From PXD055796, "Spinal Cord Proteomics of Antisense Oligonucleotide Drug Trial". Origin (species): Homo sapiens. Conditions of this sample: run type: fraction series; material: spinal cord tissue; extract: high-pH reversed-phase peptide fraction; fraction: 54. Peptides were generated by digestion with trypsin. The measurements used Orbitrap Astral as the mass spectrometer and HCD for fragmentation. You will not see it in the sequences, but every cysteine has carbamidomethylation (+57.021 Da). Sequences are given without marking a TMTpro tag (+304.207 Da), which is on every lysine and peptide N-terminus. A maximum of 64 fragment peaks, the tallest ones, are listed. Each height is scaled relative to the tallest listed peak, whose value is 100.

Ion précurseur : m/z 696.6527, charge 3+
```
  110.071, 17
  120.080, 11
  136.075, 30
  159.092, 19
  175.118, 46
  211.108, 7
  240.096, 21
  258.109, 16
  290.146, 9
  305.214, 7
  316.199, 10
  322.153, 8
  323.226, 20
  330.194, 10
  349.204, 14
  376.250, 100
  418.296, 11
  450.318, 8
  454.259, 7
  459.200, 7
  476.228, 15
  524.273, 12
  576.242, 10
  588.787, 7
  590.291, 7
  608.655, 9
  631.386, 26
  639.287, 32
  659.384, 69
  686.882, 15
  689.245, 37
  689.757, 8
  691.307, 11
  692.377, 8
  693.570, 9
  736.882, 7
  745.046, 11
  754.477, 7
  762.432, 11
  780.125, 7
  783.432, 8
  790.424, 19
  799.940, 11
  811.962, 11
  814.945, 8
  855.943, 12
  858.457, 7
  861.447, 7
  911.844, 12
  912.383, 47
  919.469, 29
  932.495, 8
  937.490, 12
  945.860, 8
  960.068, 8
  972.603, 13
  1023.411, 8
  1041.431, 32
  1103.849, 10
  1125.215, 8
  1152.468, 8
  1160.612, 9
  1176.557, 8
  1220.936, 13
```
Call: APWMEQEGSEYWDR
Match probability: 99%
Modified residues: only the fixed ones
Theoretical neutral mass: 2086.9379 Da
Mass error: -0.8 ppm
Backbone bonds with an ion: 10 of 13
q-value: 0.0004
From protein: HLA class I histocompatibility antigen, alpha chain E (HLA-E, P13747)
Residues: 70-83
Organism: Homo sapiens
Precursor neutral mass: 2086.936 Da
Residues the ladder does not order: P2-W3, G8-E10
Fragment ions:
- Imm-Y, 136.075
- Imm-W, 159.092
- y1, 175.118
- internal EQ-H2O, 240.096
- internal EQ, 258.109
- y2, 290.146
- intact tag, 305.214
- b1, 376.250
- y3-NH3, 459.200
- y3, 476.228
- y9-H2O²⁺, 576.242
- a3, 631.386
- y4, 639.287
- b3, 659.384
- a4, 762.432
- b4, 790.424
- y7, 912.383
- b5, 919.469
- y8-H2O, 1023.411
- y8, 1041.431
- y9-NH3, 1152.468
- b7, 1176.557